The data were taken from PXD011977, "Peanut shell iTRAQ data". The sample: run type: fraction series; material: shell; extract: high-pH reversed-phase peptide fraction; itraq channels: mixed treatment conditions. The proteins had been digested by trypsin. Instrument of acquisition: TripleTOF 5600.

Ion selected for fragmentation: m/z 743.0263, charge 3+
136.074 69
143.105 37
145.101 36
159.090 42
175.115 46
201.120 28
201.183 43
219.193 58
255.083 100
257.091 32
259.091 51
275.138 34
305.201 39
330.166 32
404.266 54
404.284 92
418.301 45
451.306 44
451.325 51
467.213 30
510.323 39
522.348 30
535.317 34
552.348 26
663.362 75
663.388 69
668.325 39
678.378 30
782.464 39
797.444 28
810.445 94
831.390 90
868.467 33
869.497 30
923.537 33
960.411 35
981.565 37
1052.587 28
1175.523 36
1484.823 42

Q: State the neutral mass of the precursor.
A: Mass (neutral) 2226.057 Da, computed as (m/z − 1.00728) × 3.

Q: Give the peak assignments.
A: 175.115: y1+, 668.325: y5+, 831.390: y6+, 960.411: y7+, 1175.523: y9+, 404.284: b1+, 535.317: b2+, 663.388: b3+, 810.445: b4+, 923.537: b5+, 1052.587: b6+, 782.464: a4+, 330.166: internal LES, 136.074: Imm-Y

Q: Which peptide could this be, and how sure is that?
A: [iTRAQ8plex]-VMQFLESQEYNMFTR
Certainty: 0.99

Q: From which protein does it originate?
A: ArsA/GET3 Anion-transporting ATPase-like domain-containing protein (Ahy_B09g098931, A0A444XSM9), residues 218 to 232 (not unique: other genes encoding it, 1).

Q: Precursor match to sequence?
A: Using the theoretical m/z of 743.0325, one obtains an error of -8.3 ppm.